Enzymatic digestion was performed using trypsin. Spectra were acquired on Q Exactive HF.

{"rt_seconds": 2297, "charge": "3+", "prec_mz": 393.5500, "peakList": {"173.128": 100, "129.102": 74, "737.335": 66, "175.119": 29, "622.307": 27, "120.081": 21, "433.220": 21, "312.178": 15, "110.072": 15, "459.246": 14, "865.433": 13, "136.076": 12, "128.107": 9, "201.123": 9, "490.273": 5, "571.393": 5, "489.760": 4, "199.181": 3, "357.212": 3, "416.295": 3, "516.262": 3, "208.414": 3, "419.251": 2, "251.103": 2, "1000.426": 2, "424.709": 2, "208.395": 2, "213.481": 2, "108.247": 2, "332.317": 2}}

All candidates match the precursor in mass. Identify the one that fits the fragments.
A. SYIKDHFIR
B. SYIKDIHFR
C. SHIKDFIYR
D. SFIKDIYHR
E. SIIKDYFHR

SIIKDYFHR, candidate E. Per candidate, the matched b and y ions number 2 for A, 3 for B, 1 for C, 2 for D and 9 for E.

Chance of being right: 99%
Fragment annotation: 110.072 -> immonium H | 120.081 -> immonium F | 136.076 -> immonium Y | 173.128 -> a2 | 175.119 -> y1 | 201.123 -> b2 | 312.178 -> y2 | 357.212 -> internal IKD | 424.709 -> y6-NH3^2 | 433.220 -> y6^2 | 459.246 -> y3 | 489.760 -> y7^2 | 622.307 -> y4 | 737.335 -> y5 | 865.433 -> y6